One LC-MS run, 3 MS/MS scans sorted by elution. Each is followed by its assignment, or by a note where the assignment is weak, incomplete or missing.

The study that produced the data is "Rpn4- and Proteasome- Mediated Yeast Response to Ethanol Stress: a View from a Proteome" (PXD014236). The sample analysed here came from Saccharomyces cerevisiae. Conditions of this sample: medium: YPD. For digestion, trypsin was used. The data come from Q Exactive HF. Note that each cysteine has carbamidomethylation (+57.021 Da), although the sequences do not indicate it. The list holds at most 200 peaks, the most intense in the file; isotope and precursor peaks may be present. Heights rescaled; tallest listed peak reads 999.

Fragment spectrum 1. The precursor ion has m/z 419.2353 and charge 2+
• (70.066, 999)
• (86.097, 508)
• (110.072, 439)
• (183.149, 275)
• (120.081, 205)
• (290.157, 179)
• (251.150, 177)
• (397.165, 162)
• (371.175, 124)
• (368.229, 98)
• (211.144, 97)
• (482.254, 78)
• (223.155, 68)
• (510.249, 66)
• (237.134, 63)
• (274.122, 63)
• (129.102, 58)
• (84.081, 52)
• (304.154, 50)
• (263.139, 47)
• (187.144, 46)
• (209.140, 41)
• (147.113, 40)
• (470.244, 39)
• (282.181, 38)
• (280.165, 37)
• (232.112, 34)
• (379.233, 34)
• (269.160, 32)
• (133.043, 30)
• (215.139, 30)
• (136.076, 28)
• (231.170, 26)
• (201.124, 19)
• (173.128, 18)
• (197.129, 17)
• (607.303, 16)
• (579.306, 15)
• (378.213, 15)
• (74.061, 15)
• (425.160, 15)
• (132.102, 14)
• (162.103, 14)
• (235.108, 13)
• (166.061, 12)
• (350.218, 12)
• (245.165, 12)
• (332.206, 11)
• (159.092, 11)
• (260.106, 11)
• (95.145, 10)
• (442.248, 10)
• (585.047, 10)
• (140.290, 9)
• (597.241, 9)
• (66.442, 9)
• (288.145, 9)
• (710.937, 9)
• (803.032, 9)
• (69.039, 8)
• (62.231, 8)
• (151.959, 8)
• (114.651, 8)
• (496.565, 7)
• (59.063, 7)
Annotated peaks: none
Candidate sequences: unassigned

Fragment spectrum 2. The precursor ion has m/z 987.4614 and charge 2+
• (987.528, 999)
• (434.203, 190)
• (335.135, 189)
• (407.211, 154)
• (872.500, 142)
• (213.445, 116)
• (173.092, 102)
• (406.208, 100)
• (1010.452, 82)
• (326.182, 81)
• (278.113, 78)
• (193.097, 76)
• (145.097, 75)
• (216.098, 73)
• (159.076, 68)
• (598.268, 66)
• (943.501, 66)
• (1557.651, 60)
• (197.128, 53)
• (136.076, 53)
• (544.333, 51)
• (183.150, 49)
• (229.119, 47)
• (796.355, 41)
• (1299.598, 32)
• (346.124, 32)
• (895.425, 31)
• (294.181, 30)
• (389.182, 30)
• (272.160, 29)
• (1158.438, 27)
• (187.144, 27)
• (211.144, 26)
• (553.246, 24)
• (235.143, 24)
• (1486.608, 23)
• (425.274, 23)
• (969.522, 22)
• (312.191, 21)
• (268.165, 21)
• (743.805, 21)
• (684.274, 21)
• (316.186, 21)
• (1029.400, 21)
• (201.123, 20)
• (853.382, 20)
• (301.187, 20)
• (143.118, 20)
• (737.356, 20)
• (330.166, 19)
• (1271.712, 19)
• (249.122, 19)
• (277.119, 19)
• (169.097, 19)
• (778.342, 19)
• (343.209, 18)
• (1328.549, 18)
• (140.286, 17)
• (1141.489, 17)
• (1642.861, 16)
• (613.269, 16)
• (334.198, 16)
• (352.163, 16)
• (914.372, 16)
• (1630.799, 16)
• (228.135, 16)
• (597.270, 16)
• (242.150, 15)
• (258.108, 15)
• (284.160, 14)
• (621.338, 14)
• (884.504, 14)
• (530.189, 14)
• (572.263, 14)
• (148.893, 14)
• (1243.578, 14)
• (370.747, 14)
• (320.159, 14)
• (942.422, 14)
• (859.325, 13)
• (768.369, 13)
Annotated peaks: 159.076 b2+; 216.098 b3+; 572.263 b6+; 796.355 b8+; 895.425 b9+; 1010.452 b10+; 1141.489 b11+; 1486.608 b14+; 743.805 b14++; 1557.651 b15+; 778.342 b8-H2O+
Candidate sequences:
1. SAGLENSHVDMTEDAITAL, probability 85%
2. something else, probability 15%
Monoisotopic mass: 1972.9048 Da
Stretches of unproven order: S1-A2, L4-N6, S7-H8, T12-D14, I16-L19

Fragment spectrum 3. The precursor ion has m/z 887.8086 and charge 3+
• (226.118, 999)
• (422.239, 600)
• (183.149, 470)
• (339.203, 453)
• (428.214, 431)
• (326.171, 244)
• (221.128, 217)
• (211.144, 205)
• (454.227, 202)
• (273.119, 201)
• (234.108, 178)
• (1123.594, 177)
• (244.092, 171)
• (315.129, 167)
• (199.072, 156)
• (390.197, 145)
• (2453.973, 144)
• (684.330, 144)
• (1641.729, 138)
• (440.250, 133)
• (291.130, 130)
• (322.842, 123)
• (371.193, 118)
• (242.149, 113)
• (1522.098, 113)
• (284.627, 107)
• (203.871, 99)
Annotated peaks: 234.108 y2+; 291.130 y3+; 390.197 y4+; 242.149 b2+; 428.214 b4+; 273.119 y3-H2O+
Candidate sequences:
1. LQDALAPLGGGSQSPIDLPQITVVGSQ, probability 60%
2. something else, probability 40%